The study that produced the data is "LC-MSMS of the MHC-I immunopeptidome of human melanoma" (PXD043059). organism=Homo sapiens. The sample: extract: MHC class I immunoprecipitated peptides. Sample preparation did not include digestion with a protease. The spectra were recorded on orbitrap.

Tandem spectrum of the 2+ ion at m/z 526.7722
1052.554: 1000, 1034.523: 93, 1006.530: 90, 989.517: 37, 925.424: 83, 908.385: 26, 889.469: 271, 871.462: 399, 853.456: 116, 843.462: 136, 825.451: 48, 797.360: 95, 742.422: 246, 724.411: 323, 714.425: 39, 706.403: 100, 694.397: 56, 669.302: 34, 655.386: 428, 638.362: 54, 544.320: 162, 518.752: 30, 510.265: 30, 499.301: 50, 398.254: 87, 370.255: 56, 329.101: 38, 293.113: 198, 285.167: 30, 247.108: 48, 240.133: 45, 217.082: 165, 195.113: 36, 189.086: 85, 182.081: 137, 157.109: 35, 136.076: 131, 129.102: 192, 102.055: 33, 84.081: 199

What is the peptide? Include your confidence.
1) RQIEKSEY (99%)

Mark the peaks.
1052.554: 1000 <unassigned>, 1034.523: 93 <unassigned>, 1006.530: 90 <unassigned>, 989.517: 37 <unassigned>, 925.424: 83 <unassigned>, 908.385: 26 <unassigned>, 889.469: 271 <unassigned>, 871.462: 399 <b7>, 853.456: 116 <b7-18>, 843.462: 136 <a7>, 825.451: 48 <unassigned>, 797.360: 95 <unassigned>, 742.422: 246 <b6>, 724.411: 323 <b6-18>, 714.425: 39 <a6>, 706.403: 100 <unassigned>, 694.397: 56 <unassigned>, 669.302: 34 <unassigned>, 655.386: 428 <b5>, 638.362: 54 <b5-17>, 544.320: 162 <unassigned>, 518.752: 30 <unassigned>, 510.265: 30 <b4-17>, 499.301: 50 <unassigned>, 398.254: 87 <b3>, 370.255: 56 <a3>, 329.101: 38 <unassigned>, 293.113: 198 <y2-18>, 285.167: 30 <b2>, 247.108: 48 <unassigned>, 240.133: 45 <unassigned>, 217.082: 165 <internal SE>, 195.113: 36 <unassigned>, 189.086: 85 <internal SE-28>, 182.081: 137 <y1>, 157.109: 35 <unassigned>, 136.076: 131 <imm Y>, 129.102: 192 <unassigned>, 102.055: 33 <imm E>, 84.081: 199 <imm K-17>

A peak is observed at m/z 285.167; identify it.
Peak at m/z 285.167, assigned b2: the first 2 residues (RQ), charge 1+.

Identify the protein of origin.
ATP-dependent RNA helicase DDX24 (DDX24, Q9GZR7), residues 733 to 740.

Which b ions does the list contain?
b2, b3, b5, b6 and b7.

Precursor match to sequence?
Calculated m/z: 526.7722; error: 0.0 ppm.